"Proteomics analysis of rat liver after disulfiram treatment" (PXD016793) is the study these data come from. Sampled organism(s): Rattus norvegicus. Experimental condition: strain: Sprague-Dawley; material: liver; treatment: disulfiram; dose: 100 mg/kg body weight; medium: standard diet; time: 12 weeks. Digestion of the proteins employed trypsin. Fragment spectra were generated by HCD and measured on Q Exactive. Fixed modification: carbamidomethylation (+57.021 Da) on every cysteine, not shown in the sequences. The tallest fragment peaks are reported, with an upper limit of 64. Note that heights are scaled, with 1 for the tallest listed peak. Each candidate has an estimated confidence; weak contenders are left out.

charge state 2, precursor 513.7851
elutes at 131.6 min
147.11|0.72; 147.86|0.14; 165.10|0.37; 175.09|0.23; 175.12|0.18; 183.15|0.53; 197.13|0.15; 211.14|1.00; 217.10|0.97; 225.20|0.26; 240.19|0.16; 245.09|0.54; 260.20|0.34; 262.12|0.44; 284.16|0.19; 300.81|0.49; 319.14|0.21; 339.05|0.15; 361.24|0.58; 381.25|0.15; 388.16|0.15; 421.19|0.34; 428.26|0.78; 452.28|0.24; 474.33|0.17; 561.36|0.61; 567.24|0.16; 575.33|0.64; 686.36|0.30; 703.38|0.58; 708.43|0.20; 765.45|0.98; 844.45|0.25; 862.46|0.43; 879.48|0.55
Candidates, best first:
1) FNGFSITLK | 99%
Modifications: none | Formula: C49H75N11O13 | Theoretical neutral mass: 1025.5546 Da | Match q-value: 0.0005 | Protein match: Solute carrier family 25 member 3 (Slc25a3, P16036) | Neutral mass: 1025.556 Da | Peptide ends: one end was not made by the enzyme
Annotated peaks: y1 147.11, y2 260.20, y3 361.24, y4 474.33, y5 561.36, y6 708.43, y7 765.45, y8 879.48, b2 262.12, b3 319.14, b2-NH3 245.09